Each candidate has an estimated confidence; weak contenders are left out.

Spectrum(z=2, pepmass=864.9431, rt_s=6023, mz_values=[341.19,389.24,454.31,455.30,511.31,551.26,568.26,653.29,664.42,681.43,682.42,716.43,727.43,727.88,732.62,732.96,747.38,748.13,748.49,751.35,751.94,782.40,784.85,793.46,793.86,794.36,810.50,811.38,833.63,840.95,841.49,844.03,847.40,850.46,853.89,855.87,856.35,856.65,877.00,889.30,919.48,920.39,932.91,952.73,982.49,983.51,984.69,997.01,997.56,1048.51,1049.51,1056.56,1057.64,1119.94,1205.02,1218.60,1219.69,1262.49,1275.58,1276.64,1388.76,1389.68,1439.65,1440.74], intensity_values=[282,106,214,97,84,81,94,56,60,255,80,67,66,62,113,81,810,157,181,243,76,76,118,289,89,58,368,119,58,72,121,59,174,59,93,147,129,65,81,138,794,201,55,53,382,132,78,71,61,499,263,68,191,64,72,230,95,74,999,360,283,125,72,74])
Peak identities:
389.24	y3
747.38	y6
919.48	y8
1048.51	y9
1218.60	y11
1275.58	y12
1388.76	y13
751.35	y14(2+)
341.19	b3
454.31	b4
511.31	b5
568.26	b6
681.43	b7
810.50	b8
982.49	b10
1439.65	b14
551.26	b6-NH3
664.42	b7-NH3
793.46	b8-NH3
850.46	b9-NH3
653.29	a7
782.40	a8
855.87	precursor-H2O(2+)
682.42	b7 iso1
811.38	b8 iso1
920.39	y8 iso1
983.51	b10 iso1
1049.51	y9 iso1
1219.69	y11 iso1
1276.64	y12 iso1
1389.68	y13 iso1
1440.74	b14 iso1
Likeliest peptide: NILIGGLEGDPNFVDR
Confidence: 99%
Other candidates: none
PTMs: none
Share of listed intensity explained: 73%
Cleavages seen: 10 of 15
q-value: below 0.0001
Taxon: Prymnesium parvum

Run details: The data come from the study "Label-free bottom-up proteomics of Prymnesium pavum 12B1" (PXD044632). Source species: Prymnesium parvum. The proteins underwent trypsin digestion. Run on Orbitrap Fusion, fragmented with CID. Expect fragment mass errors of up to 0.5 m/z.